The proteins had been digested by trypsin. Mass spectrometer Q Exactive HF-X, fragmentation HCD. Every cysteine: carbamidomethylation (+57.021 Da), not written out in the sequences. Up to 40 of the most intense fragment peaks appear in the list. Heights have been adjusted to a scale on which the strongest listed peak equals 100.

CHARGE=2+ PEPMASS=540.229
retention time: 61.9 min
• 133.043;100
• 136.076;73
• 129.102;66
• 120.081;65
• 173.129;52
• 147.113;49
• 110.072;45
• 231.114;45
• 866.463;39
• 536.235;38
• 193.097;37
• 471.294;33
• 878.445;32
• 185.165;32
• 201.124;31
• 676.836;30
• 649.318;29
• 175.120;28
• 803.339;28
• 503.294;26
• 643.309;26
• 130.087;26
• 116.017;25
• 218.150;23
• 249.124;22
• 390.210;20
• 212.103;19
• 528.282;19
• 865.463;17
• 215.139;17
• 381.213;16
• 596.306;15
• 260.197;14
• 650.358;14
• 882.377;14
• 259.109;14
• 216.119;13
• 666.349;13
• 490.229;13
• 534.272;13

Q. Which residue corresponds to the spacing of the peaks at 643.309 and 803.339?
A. The step is 160.030; cysteine (C) with carbamidomethylation has residue mass 160.031 and matches it.

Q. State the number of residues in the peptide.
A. It contains 8 residues.

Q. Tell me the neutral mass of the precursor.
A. 1078.443 Da. Working: subtract the proton mass 1.00728 from the m/z, then multiply by 2.

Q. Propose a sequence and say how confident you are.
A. EFCDFYAK
Assignment confidence: almost certain, 99%

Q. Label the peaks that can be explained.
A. 147.113 is y1; 218.150 is y2; 381.213 is y3; 528.282 is y4; 643.309 is y5; 803.339 is y6; 129.102 is y1-H2O; 130.087 is y1-NH3; 201.124 is y2-NH3; 259.109 is b2-H2O; 249.124 is a2; 120.081 is immonium F; 133.043 is immonium C(cam); 136.076 is immonium Y

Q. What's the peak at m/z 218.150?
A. The ion observed at m/z 218.150 is y2. It represents the last 2 residues (AK), charge 1+.

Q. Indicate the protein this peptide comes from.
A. LIM and senescent cell antigen-like-containing domain protein (Lims1, Q9D7B2), residues 53 to 60.

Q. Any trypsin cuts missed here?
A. No, none.

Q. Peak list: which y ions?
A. y1, y2, y3, y4, y5 and y6.